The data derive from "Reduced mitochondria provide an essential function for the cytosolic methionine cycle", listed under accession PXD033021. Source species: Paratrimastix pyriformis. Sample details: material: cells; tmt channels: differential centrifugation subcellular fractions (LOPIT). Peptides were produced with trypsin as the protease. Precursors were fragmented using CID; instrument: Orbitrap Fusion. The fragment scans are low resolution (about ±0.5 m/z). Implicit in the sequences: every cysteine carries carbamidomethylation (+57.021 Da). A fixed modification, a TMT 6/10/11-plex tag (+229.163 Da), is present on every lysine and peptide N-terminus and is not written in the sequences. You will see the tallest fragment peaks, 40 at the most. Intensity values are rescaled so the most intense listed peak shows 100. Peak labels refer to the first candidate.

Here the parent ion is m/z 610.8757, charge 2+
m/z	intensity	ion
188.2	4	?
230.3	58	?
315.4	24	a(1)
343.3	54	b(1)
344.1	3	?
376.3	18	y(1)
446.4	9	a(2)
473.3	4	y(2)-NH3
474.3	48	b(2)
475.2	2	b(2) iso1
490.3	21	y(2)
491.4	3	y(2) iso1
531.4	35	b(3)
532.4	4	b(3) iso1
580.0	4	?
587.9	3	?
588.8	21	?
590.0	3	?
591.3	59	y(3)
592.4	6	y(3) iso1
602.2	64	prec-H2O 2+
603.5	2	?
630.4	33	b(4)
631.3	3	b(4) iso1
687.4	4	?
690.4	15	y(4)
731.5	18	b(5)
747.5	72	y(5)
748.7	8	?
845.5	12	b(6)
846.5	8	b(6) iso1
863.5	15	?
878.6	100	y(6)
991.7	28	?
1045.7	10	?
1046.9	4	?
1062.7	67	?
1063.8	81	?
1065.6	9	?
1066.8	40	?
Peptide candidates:
1) LMGVTNK (0.99)
Elemental formula: C48[13C]8H99N11[15N]2O14S
Monoisotopic mass: 1219.7364 Da
Error: +0.3 ppm
Bond coverage: 6 of 6
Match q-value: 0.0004
Source protein: Peptidyl-prolyl cis-trans isomerase (PAPYR_2271, A0ABQ8US09)
Organism: Paratrimastix pyriformis
Observed mass: 1219.737 Da